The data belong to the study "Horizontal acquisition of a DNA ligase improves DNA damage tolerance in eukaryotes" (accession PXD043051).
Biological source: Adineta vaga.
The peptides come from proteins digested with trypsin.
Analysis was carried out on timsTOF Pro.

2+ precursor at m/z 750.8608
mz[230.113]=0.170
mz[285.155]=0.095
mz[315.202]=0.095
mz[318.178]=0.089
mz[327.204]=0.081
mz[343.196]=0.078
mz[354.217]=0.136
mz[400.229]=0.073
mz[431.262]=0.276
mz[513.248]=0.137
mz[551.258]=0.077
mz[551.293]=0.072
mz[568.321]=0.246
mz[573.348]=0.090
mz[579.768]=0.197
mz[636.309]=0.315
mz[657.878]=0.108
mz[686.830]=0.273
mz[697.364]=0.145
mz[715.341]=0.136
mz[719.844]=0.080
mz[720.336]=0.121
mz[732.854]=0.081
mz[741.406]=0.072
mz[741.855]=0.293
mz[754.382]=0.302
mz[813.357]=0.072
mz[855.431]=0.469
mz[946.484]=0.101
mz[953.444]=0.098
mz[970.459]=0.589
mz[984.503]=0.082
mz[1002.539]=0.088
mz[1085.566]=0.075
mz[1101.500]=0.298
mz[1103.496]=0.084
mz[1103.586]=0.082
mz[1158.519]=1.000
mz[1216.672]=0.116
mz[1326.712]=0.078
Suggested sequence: AGTLGMDTGEHLGNK
Assignment confidence: almost certain, 99%
Competing matches: n/a
Calculated monoisotopic mass: 1499.7038 Da
Matched intensity: 76%
Backbone bonds with an ion: 12 of 14
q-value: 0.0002
Peptide ends: one end was not made by the enzyme
Stretches of unproven order: G13-K15
Matched peaks:
* 318.178 = y(3)
* 431.262 = y(4)
* 568.321 = y(5)
* 697.364 = y(6)
* 754.382 = y(7)
* 855.431 = y(8)
* 970.459 = y(9)
* 1101.500 = y(10)
* 551.258 = y(10)^2+
* 1158.519 = y(11)
* 579.768 = y(11)^2+
* 636.309 = y(12)^2+
* 686.830 = y(13)^2+
* 715.341 = y(14)^2+
* 230.113 = b(3)
* 343.196 = b(4)
* 551.293 = y(5)-NH3
* 513.248 = b(6)-H2O
* 315.202 = a(4)
* 741.855 = parent-H2O^2+
* 285.155 = int LGN